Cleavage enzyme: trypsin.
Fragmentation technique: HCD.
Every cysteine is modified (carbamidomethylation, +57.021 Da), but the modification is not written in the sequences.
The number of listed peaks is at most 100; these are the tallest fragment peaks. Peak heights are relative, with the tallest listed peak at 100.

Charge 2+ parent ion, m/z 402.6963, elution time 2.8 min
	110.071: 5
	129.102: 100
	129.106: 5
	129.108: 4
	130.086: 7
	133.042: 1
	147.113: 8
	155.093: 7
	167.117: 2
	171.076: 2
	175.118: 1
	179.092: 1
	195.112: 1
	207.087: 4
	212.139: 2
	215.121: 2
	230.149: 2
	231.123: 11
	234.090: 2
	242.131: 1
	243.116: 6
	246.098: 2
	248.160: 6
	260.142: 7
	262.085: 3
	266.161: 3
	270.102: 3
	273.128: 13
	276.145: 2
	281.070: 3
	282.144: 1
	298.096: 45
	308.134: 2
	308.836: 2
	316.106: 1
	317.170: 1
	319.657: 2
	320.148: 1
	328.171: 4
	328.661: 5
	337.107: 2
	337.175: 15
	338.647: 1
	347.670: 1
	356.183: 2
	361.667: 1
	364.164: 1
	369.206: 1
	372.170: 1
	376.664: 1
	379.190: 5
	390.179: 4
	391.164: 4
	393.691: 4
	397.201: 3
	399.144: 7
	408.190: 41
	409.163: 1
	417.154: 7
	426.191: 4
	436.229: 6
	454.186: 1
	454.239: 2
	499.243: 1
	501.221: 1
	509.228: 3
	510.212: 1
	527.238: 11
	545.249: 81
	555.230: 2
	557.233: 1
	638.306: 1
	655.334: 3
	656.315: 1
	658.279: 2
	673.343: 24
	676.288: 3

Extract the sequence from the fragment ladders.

Precursor m/z = 402.6963, charge = 2+, neutral mass = 803.378 Da.

y ions in order from the C-terminus, measured from water plus a proton (19.018):
y1 147.113: +128.095 = K
y2 248.160: +101.047 = T
y3 408.190: +160.030 = C(+57.02)
y4 545.249: +137.059 = H
y5 673.343: +128.094 = K
From: last y ion; to: whole peptide (MH+); difference: 131.04 = M

The b-ion series, read from the N-terminus, with a start of 1.007 (one proton):
b2 260.142: +259.135 = a gap consistent with K + M
b3 397.201: +137.059 = H
b4 557.233: +160.032 = C(+57.02)
b5 658.279: +101.046 = T
Subtracting water and the last b ion from MH+: 128.10 = K

Record: peptide MKHCTK, matched; mass 803.378 Da, calculated.

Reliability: very high, 99%
Marked peaks: 129.102 y1-H2O, 545.249 y4, 298.096 int HC, 408.190 y3, 673.343 y5, 337.175 y5^2, 273.128 y4^2, 527.238 y4-H2O, 147.113 y1, 260.142 b2, 399.144 int HCT, 130.086 y1-NH3, 248.160 y2, 243.116 b2-NH3, 110.071 immonium H, 328.661 y5-NH3^2, 379.190 b3-H2O, 393.691 p-H2O^2, 328.171 y5-H2O^2, 426.191 int KHC, 391.164 y3-NH3, 390.179 y3-H2O, 262.085 int CT, 270.102 int HC-CO, 655.334 y5-H2O, 397.201 b3, 266.161 int KH, 234.090 int CT-CO, 230.149 y2-H2O, 658.279 b5, 369.206 a3, 242.131 b2-H2O, 133.042 immonium C(cam), 557.233 b4, 656.315 y5-NH3